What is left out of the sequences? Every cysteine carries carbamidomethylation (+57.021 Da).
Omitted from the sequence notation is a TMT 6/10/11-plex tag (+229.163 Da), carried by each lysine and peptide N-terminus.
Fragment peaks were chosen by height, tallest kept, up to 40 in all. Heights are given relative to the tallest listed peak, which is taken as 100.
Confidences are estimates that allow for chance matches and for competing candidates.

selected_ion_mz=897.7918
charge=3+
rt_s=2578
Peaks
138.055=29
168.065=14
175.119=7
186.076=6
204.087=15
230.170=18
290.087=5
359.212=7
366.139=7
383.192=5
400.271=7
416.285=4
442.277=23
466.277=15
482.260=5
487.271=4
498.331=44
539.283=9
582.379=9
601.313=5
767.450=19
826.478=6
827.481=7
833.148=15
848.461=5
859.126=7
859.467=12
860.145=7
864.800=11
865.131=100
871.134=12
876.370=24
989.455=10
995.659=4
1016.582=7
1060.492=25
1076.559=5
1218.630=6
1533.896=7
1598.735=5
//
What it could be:
  EQNCDLAPSGEVS(+79.97)PVKPLGR - 98%
Theoretical neutral mass: 2690.3505 Da
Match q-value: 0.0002
Protein: Microprocessor complex subunit DGCR8 (Dgcr8, Q9EQM6)
Organism: Mus musculus
Precursor neutral mass: 2690.354 Da
Marked peaks: 175.119: y1, 442.277: y4, 400.271: y5++, 995.659: y7, 498.331: y7++, 359.212: b1, 487.271: b2, 601.313: b3, 876.370: b5, 989.455: b6, 1060.492: b7, 582.379: y9-H3PO4++, 1533.896: y13-H3PO4, 767.450: y13-H3PO4++, 1598.735: b13-H3PO4, 1076.559: b16-H3PO4++, 865.131: prec-H3PO4+++, 230.170: cleaved tag

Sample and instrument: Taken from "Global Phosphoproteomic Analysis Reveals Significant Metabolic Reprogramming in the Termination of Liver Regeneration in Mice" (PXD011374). Sampled organism(s): Mus musculus. Liver lysed in 8 M urea, reduced, alkylated and trypsin-digested. Peptides TMT-labelled and pooled, fractionated by high-pH reverse-phase HPLC into 12 fractions, IMAC phosphopeptide enrichment, then LC-MS/MS on a Q Exactive Plus. The sample: material: liver; extract: phosphopeptides (IMAC enrichment). Proteins were proteolysed with trypsin. Acquisition: HCD on Q Exactive Plus.